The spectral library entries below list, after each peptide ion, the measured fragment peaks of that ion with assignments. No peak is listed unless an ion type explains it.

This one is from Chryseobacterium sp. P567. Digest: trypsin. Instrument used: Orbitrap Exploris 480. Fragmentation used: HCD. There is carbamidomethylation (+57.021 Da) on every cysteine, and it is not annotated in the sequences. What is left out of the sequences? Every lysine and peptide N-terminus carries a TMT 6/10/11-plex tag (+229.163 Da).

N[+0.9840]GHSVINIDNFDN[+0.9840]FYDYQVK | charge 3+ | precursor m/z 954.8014
	110.071:13.7 "Imm-H"
	120.081:40.7 "Imm-F"
	136.076:40.1 "Imm-Y"
	228.134:19.4 "internal-IN"
	230.170:69.4 "cleaved tag"
	270.142:21.3 "b3^2"
	304.653:23.3 "b4-H2O^2"
	313.659:52.4 "b4^2"
	345.197:41.5 "b1"
	354.188:37.9 "b5-H2O^2"
	363.193:50.8 "b5^2"
	376.276:100.0 "y1"
	419.735:35.3 "b6^2"
	475.344:57.7 "y2"
	476.756:82.9 "b7^2"
	533.299:18.0 "b8^2"
	539.279:21.7 "b3"
	590.811:32.5 "b9^2"
	603.402:37.5 "y3"
	626.308:25.8 "b4"
	647.830:16.6 "b10^2"
	697.383:21.9 "a5"
	707.364:13.3 "b5-H2O"
	725.377:66.7 "b5"
	766.466:53.8 "y4"
	836.395:13.2 "b13^2"
	836.893:17.8 "b13^2 isotope"
	838.461:41.9 "b6"
	881.491:52.8 "y5"
	952.503:33.4 "b7"
	1044.555:38.6 "y6"
	1065.585:13.8 "b8"
	1191.621:14.1 "y7"
	1306.656:14.6 "y8"
	1421.668:14.4 "y9"
Probability correct: 0.98